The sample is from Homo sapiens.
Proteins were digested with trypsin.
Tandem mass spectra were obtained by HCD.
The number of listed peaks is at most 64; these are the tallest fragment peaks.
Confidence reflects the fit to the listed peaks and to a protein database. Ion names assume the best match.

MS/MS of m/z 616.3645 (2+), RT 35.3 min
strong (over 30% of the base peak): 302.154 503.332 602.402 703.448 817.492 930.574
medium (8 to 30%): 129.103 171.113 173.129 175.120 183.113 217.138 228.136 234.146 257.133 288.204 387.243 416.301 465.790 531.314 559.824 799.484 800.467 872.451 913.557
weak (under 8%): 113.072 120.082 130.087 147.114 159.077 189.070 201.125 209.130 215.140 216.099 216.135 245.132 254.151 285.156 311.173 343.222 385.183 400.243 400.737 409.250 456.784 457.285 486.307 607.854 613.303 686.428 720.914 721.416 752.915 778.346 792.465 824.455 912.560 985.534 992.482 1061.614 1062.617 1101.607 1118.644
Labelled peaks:
175.120,y1
288.204,y2
416.301,y3
503.332,y4
602.402,y5
703.448,y6
817.492,y7
409.250,y7^2
930.574,y8
465.790,y8^2
1061.614,y9
531.314,y9^2
1118.644,y10
559.824,y10^2
171.113,b2
302.154,b3
486.307,y4-NH3
686.428,y6-NH3
343.222,y6-H2O^2
799.484,y7-H2O
800.467,y7-NH3
400.243,y7-H2O^2
400.737,y7-NH3^2
912.560,y8-H2O
913.557,y8-NH3
456.784,y8-H2O^2
1101.607,y10-NH3
613.303,b6-NH3
607.854,parent-NH3^2
173.129,internal TV-CO
183.113,internal TV-H2O
189.070,internal GM
201.125,internal TV
216.099,internal NT
216.135,internal SK
217.138,internal ML-CO
228.136,internal LN
245.132,internal ML
457.285,y8-H2O^2 M+1
1062.617,y9 M+1
Interpretation: LGMLNTVSKIR (prob. 99%)
Modified residues: none | Calculated monoisotopic mass: 1230.7118 Da | Explained intensity: 81% | Backbone bonds with an ion: 10 of 10